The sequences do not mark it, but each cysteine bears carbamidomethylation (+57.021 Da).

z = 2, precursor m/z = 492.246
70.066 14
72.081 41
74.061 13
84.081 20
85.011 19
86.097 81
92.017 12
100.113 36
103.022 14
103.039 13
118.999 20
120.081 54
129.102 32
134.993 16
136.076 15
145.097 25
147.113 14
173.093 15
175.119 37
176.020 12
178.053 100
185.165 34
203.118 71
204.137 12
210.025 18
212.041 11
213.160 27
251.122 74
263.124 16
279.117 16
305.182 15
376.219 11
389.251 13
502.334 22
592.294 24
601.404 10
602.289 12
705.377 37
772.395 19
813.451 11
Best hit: FMITDATGK (confidence 0.99)
Elemental formula: C43H70N10O14S; Theoretical neutral mass: 982.4794 Da; Bonds covered: 6 of 8; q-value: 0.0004; From protein: 5'-3' exoribonuclease 1 (XRN1, P22147); Protein positions: 1005-1013; Stretches of unproven order: F1-M2, T4-D5
Peak assignments: 74.061 is imm. T; 84.081 is imm. K-NH3; 86.097 is imm. L/I; 120.081 is imm. F; 129.102 is y1-H2O; 147.113 is y1; 204.137 is y2; 251.122 is a2; 279.117 is b2; 305.182 is y3; 376.219 is y4; 592.294 is y6; 705.377 is y7

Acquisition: Species listed for the study: Chlamydomonas reinhardtii and Saccharomyces cerevisiae. Sample details: material: cell lysate; medium: full medium with 2% glucose; extract: GFP-Trap co-immunoprecipitation, on-bead tryptic digest. Protease: trypsin. Instrument for these spectra: Q Exactive HF. Fragment peaks have been charge-reduced to 1+ wherever their charge could be determined.